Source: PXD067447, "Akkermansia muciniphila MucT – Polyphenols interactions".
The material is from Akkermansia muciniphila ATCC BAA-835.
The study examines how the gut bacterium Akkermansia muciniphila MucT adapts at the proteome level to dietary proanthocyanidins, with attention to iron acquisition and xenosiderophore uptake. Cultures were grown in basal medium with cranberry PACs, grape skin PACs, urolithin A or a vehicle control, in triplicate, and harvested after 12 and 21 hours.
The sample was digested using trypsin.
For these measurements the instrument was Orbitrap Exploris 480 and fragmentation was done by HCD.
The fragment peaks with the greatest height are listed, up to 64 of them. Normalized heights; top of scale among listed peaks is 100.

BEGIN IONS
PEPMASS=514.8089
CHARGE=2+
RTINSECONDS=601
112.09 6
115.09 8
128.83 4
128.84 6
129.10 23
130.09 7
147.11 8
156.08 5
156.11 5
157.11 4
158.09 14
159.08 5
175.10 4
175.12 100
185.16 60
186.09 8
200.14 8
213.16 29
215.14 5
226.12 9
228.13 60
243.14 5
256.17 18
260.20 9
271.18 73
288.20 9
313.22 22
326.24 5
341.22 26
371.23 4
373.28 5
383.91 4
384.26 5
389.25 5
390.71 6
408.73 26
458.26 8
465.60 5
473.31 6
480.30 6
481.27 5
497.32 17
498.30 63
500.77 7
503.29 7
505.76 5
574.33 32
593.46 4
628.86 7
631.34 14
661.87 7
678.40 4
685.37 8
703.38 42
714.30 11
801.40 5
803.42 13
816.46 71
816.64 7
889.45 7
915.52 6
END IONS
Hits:
1) LVIEANKGGK - 99%
Modifications: none; Calculated monoisotopic mass: 1027.6026 Da; Bonds covered: 7 of 9; Protein: PDZ domain-containing protein (Amuc_2107, B2UPN8); Taxon: Akkermansia muciniphila; Precursor neutral mass: 1027.603 Da
Assignments: y(1) +K 147.11, y(4) +KGG 389.25, y(5) +N 503.29, y(6) +A 574.33, y(7) +E 703.38, y(8) +I 816.46, y(8)++ 408.73, y(9) +V 915.52, b(2) +LV 213.16, b(3) +I 326.24, y(1)-H2O 129.10, y(1)-NH3 130.09, y(7)-H2O 685.37, a(2) 185.16